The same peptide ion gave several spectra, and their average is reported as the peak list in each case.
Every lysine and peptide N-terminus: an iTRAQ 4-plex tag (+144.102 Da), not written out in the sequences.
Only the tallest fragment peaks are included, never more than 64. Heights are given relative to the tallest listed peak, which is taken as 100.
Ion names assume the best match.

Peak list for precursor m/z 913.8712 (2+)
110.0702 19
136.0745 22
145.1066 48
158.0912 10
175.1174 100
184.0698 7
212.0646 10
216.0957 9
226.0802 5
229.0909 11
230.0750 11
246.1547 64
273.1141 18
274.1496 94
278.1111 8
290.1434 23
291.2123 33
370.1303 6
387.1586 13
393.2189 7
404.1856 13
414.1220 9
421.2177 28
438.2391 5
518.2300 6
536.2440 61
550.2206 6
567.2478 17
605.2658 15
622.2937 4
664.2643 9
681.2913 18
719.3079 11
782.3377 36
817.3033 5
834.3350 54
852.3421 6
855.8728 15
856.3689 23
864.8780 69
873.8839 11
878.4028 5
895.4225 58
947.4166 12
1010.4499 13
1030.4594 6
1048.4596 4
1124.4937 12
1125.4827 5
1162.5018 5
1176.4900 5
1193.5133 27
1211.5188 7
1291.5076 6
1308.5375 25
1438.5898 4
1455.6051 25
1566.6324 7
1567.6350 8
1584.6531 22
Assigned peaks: [(175.1174, "y1+ +R"), (290.1434, "y2+ +D"), (404.1856, "y3+ +N"), (567.2478, "y4+ +Y"), (681.2913, "y5+ +N"), (782.3377, "y6+ +T"), (895.4225, "y7+ +I"), (1010.4499, "y8+ +D"), (1124.4937, "y9+ +N"), (274.1496, "b1+ +E"), (421.2177, "b2+ +F"), (536.2440, "b3+ +D"), (158.0912, "y1-NH3+"), (273.1141, "y2-NH3+"), (387.1586, "y3-NH3+"), (550.2206, "y4-NH3+"), (664.2643, "y5-NH3+"), (878.4028, "y7-NH3+"), (1193.5133, "y10-H3PO4+"), (1308.5375, "y11-H3PO4+"), (1455.6051, "y12-H3PO4+"), (518.2300, "b3-H2O+"), (605.2658, "b4-H3PO4+"), (719.3079, "b5-H3PO4+"), (834.3350, "b6-H3PO4+"), (947.4166, "b7-H3PO4+"), (1048.4596, "b8-H3PO4+"), (1162.5018, "b9-H3PO4+"), (246.1547, "a1+"), (393.2189, "a2+"), (864.8780, "precursor-H3PO4++"), (216.0957, "internal-TN"), (230.0750, "internal-ND"), (278.1111, "internal-NY"), (136.0745, "immonium Y"), (145.1066, "whole tag"), (1125.4827, "y9+ 13C")]
Rank 1: EFDS(+79.97)NDITNYNDR
Conf.: 99%
Calculated monoisotopic mass: 1825.7278 Da
Cleavages seen: 12 of 12
Order not shown by the fragments: none

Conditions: Sample: Plasmodium falciparum. MS2 fragmentation method: HCD.